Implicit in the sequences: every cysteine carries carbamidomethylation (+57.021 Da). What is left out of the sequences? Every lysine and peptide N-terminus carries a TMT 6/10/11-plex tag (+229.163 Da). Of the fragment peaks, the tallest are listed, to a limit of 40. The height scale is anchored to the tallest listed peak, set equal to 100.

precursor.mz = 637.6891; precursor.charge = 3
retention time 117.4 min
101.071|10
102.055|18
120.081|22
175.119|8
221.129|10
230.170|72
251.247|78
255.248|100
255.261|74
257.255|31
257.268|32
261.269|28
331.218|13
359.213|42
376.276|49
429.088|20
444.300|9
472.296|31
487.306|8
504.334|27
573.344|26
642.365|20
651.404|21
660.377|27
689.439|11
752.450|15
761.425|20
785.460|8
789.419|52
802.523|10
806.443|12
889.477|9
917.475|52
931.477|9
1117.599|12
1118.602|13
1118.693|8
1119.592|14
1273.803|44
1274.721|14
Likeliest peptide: ELTSEQLETFQK
Match probability: 99%
Chemical formula: C79[13C]8H141N17[15N]2O28
Calculated monoisotopic mass: 1910.0403 Da
Mass error: +2.7 ppm
Bond coverage: 10 of 11
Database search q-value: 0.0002
Protein match: Isoleucine--tRNA ligase cytoplasmic ubiquitin-like domain-containing protein (A0A3Q2DHZ2)
Location: 20-31
Taxon: Cyprinodon variegatus
Measured neutral mass: 1910.045 Da
Residues whose order the peaks leave open: L7-E8
Labelled peaks: 230.170 -> tag ion, 789.419 -> b5, 917.475 -> b6, 376.276 -> y1, 359.213 -> b1, 472.296 -> b2, 504.334 -> y2, 660.377 -> b4, 573.344 -> b3, 120.081 -> immonium F, 651.404 -> y3, 642.365 -> b4-18, 761.425 -> a5, 102.055 -> immonium E, 752.450 -> y4, 331.218 -> a1, 101.071 -> immonium Q, 889.477 -> a6, 444.300 -> a2, 487.306 -> y2-17

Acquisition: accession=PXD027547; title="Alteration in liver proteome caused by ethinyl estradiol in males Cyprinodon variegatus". The biological source of the sample is Cyprinodon variegatus. The study asks how the synthetic estrogen ethinyl estradiol changes the liver proteome of adult male sheepshead minnow. Fish were exposed to 100 ng/L ethinyl estradiol or a DMSO solvent control for 7 days. Five pools per treatment, each of three fish, were labelled in one TMT10-plex set and split into 8 fractions. Sample details: run type: fraction series; material: liver; sex: male; TMT mix: 5 ethinyl estradiol 100 ng/L pools and 5 solvent control (DMSO) pools; time: 7 days exposure. Protein digestion was performed with trypsin. Instrument of acquisition: LTQ Orbitrap Elite.